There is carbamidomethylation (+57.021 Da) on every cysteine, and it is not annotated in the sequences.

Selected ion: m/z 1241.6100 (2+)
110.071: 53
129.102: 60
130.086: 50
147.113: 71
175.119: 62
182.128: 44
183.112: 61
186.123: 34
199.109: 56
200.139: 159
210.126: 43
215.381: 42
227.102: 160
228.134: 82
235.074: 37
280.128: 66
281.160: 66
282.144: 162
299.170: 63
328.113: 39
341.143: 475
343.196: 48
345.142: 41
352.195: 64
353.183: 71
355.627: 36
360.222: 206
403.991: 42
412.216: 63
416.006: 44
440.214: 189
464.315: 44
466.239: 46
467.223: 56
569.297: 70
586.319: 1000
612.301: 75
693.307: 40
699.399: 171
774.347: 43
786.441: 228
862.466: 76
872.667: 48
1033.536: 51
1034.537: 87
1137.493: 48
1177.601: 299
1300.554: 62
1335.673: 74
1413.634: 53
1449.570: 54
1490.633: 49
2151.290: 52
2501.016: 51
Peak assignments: y1 +K (147.113) | y3 +NV (360.222) | y5 +PE (586.319) | y6 +L (699.399) | y7 +Y (862.466) | y12 (1335.673) | b2 +QV (228.134) | b3 +A (299.170) | y1-H2O (129.102) | y1-NH3 (130.086) | y3-NH3 (343.196) | y5-NH3 (569.297) | b2-H2O (210.126) | b3-H2O (281.160) | b3-NH3 (282.144) | b4-H2O (352.195) | b4-NH3 (353.183) | b5-H2O (466.239) | b5-NH3 (467.223) | b15-NH3 (1490.633) | a2 (200.139) | int(PE-CO) (199.109) | int(PE) (227.102) | int(PDD) (328.113) | int(PEN) (341.143) | int(PENV) (440.214) | Imm-H (110.071)
Sequence: QVAANPDDQAHGMTAIYLPENVK (0.90)
Chemical formula: C107H168N30O36S | Error: +3.9 ppm | Explained intensity: 67% | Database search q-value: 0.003 | Species: Neurospora crassa | Neutral mass: 2481.205 Da

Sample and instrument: The origin of the sample is Neurospora crassa. Peptides were produced with trypsin as the protease. What were the spectra measured on? Q Exactive.